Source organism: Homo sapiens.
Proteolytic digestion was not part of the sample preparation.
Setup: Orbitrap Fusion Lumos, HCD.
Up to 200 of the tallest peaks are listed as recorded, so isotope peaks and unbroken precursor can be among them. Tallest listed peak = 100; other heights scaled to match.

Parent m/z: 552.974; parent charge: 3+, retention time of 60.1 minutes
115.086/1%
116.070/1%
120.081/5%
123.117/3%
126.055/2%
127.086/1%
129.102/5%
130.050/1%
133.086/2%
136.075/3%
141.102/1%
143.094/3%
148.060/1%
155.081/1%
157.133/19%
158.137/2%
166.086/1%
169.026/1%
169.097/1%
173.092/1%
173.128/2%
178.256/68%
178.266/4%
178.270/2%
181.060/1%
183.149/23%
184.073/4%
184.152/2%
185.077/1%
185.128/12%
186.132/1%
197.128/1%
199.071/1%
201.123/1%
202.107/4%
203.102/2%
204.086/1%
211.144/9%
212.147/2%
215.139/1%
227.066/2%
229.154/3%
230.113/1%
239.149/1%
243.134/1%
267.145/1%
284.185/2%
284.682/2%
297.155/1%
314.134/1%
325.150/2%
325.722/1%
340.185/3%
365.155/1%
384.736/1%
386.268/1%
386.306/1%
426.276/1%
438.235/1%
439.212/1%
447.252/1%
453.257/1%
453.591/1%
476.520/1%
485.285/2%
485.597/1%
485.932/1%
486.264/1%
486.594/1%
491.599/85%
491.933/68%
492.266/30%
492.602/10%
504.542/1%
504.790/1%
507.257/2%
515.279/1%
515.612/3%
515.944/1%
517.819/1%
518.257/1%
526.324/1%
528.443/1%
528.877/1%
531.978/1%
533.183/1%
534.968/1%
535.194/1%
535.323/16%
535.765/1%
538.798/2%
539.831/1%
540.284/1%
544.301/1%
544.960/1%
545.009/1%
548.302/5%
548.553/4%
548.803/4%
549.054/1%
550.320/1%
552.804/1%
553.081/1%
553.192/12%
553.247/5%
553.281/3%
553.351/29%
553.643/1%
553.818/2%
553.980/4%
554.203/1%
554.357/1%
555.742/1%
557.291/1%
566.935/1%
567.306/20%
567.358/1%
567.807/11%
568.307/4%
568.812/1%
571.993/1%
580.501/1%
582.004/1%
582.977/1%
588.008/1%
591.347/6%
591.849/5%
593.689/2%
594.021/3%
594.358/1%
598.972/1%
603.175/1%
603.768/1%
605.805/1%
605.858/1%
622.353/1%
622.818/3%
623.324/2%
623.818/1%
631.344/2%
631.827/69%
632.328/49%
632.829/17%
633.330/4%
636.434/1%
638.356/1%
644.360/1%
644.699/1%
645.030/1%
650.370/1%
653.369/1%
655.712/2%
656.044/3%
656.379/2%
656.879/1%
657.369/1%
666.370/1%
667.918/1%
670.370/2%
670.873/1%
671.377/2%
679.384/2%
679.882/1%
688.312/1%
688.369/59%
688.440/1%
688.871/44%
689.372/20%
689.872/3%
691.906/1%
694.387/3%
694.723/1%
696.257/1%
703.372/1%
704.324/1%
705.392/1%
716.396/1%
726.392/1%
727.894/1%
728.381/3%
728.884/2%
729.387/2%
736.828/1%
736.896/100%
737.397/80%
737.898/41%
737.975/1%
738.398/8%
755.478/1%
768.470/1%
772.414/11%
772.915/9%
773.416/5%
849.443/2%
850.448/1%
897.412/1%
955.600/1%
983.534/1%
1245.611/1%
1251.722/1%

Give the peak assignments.
y(4): 518.257
y(5): 631.344
y(7): 849.443
y(9)++: 538.798
y(10)++: 567.306
y(11)++: 631.827
y(12)++: 688.369
y(13)++: 736.896
y(13)+++: 491.599
y(14)++: 772.414
y(14)+++: 515.279
b(2): 185.128
y(11)-NH3: 1245.611
y(11)-H2O++: 622.818
y(13)-H2O++: 727.894
y(13)-NH3++: 728.381
a(2): 157.133
int AP-CO: 141.102
int AP: 169.097
int PL-CO: 183.149
int PL: 211.144
int LE-CO: 215.139
int LE: 243.134
int PLE: 340.185
immonium F: 120.081
a(2) iso1: 158.137
int PL-CO iso1: 184.152
b(2) iso1: 186.132
int PL iso1: 212.147
y(13)+++ iso1: 491.933
y(13)+++ iso2: 492.266
y(13)+++ iso3: 492.602
y(10)++ iso1: 567.807
y(10)++ iso2: 568.307
y(10)++ iso3: 568.812
y(11)-H2O++ iso1: 623.324
y(11)++ iso1: 632.328
y(11)++ iso2: 632.829
y(11)++ iso3: 633.330
y(12)++ iso1: 688.871
y(12)++ iso2: 689.372
y(12)++ iso3: 689.872
y(13)-NH3++ iso1: 728.884
y(13)-NH3++ iso2: 729.387
y(13)++ iso1: 737.397
y(13)++ iso2: 737.898
y(13)++ iso3: 738.398
y(14)++ iso1: 772.915
y(14)++ iso2: 773.416
y(7) iso1: 850.448

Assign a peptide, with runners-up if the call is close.
LAPLEGARFALVRED - firm